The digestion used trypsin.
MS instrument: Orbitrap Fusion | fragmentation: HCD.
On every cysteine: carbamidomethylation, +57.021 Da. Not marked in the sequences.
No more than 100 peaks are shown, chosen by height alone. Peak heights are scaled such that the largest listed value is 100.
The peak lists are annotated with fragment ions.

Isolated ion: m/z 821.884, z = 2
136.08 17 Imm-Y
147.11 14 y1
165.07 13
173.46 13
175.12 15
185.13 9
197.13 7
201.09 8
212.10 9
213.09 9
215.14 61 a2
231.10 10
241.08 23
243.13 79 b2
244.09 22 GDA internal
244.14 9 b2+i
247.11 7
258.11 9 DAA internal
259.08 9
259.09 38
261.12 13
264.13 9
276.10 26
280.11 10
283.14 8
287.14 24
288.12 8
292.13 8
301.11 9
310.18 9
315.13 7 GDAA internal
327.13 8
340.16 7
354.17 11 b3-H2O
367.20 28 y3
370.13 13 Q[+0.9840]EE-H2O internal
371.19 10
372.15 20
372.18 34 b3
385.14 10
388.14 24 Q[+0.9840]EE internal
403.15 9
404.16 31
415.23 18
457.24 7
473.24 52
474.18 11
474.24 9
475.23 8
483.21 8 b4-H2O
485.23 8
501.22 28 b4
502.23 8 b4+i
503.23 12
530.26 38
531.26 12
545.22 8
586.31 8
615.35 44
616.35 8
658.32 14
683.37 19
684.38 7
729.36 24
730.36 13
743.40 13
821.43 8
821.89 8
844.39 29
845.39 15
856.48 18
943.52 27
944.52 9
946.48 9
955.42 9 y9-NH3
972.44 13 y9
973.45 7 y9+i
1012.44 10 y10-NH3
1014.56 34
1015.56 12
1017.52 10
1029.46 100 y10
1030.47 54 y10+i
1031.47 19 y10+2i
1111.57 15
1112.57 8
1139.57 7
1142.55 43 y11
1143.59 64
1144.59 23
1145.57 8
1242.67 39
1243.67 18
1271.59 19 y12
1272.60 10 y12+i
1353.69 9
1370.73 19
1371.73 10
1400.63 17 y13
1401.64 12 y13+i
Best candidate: IQ[+0.9840]EELGDAAQYGYGK [very likely, 95%]
Formula: C72H107N17O27 | Neutral mass: 1641.753 Da | Residues the ladder does not order: I1-Q2, D7-G12, Y13-G14